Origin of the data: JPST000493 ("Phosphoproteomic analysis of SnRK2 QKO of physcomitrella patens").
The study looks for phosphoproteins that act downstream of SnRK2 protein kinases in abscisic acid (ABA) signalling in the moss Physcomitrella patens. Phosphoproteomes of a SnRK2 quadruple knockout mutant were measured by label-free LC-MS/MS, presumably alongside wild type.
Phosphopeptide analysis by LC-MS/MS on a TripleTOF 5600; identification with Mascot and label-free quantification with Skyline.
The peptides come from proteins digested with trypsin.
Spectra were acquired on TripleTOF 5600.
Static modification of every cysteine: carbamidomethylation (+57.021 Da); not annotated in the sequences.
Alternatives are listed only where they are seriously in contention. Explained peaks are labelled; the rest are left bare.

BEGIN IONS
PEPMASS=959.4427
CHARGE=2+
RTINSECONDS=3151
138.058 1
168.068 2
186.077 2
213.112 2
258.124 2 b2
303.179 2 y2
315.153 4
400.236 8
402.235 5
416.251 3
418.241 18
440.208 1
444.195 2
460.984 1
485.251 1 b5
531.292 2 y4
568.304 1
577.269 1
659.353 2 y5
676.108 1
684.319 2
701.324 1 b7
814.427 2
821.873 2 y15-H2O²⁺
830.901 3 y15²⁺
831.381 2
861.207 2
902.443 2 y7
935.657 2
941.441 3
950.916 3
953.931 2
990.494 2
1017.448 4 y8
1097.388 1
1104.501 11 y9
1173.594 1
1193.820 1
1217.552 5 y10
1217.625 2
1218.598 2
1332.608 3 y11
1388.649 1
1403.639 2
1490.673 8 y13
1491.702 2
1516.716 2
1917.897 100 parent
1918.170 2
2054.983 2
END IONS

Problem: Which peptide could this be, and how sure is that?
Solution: {"WAGLGTDISDDQQDIQR": "fairly high, 90%"}

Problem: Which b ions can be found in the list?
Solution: b2, b5 and b7.

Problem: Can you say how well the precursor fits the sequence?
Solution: Taking 959.4505 as the calculated m/z, the error equals -8.1 ppm.

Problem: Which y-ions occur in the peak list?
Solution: y2, y4, y5, y7, y8, y9, y10, y11, y13 and y15.